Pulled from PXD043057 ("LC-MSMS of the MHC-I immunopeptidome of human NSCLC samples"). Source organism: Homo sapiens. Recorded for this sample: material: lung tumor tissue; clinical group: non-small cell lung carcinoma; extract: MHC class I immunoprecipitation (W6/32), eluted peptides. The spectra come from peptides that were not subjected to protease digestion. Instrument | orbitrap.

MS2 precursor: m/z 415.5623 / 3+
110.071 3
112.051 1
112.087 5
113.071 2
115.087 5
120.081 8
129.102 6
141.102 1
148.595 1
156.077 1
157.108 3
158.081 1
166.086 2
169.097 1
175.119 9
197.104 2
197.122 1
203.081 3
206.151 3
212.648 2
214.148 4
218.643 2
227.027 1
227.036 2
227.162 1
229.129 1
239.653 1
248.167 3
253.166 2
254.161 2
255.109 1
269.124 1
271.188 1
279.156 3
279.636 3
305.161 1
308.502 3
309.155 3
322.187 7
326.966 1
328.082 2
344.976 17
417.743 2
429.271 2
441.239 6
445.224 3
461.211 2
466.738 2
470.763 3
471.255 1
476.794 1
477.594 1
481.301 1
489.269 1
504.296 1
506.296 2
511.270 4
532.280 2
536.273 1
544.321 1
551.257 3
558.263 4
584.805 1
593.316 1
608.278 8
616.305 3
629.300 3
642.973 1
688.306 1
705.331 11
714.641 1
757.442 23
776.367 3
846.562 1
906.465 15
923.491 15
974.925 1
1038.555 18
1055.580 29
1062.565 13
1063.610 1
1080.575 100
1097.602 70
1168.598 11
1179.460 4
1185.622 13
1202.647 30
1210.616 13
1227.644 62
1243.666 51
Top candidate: RRRAPGNDRF
Reliability: very likely
Modified residues: none; Monoisotopic mass: 1243.6646 Da; Precursor mass error: +0.3 ppm; Matched intensity: 15%; Backbone bonds with an ion: 7 of 9; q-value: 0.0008; From protein: Dedicator of cytokinesis protein 8 (DOCK8, Q8NF50); Neutral mass: 1243.665 Da
Peak identities: 923.49 = b(8) | 906.47 = b(8)-NH3 | 1062.57 = b(9)-NH3 | 705.33 = y(6) | 120.08 = Imm-F | 608.28 = y(5) | 322.19 = y(2) | 112.09 = Imm-R-NH3 | 551.26 = y(4) | 157.11 = b(2)++ | 776.37 = y(7) | 166.09 = y(1) | 466.74 = y(8)++ | 305.16 = y(2)-NH3 | 688.31 = y(6)-NH3 | 536.27 = y(9)-NH3++ | 148.60 = b(2)-NH3++